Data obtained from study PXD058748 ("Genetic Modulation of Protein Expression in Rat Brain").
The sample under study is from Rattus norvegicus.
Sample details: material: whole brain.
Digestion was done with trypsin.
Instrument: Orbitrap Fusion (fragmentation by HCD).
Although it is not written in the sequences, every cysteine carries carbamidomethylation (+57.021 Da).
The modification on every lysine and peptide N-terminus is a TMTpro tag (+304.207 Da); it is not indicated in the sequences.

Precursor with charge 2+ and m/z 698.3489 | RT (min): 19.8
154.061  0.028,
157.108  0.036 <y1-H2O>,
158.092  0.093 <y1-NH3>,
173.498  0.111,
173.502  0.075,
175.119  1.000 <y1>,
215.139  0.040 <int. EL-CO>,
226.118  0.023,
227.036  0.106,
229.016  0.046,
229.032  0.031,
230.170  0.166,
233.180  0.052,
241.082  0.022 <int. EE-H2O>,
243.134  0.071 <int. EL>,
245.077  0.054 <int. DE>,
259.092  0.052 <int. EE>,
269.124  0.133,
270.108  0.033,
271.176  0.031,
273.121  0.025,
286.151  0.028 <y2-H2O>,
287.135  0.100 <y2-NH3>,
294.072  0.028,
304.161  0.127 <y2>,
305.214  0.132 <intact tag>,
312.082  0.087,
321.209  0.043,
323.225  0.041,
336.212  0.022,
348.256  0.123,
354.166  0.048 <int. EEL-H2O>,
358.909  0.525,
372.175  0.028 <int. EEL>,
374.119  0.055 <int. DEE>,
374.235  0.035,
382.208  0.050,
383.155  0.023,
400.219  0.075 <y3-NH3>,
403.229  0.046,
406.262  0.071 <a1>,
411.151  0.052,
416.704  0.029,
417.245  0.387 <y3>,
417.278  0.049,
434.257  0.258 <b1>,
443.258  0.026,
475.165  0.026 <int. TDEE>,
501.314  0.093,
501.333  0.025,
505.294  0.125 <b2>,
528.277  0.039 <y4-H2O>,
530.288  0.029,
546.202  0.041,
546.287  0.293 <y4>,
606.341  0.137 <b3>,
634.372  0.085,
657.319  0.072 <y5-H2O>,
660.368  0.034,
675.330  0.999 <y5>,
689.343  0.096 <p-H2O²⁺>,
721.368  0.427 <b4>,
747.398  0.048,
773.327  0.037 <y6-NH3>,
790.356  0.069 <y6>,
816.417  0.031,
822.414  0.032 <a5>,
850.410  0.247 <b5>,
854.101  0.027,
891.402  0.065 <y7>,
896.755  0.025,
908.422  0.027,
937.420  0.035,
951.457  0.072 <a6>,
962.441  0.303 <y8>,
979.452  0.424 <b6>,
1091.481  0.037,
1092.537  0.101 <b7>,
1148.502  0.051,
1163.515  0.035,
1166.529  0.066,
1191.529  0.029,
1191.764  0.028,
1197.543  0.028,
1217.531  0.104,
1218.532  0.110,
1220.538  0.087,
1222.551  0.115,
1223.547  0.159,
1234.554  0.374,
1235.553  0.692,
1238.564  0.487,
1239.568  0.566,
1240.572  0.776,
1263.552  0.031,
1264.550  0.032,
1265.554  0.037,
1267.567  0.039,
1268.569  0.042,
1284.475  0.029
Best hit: EATDEELER 99%
Monoisotopic mass: 1394.6850 Da; Share of listed intensity explained: 49%; Backbone bonds with an ion: 8 of 8; From protein: Cullin-4A (Cul4a, B2RYJ3)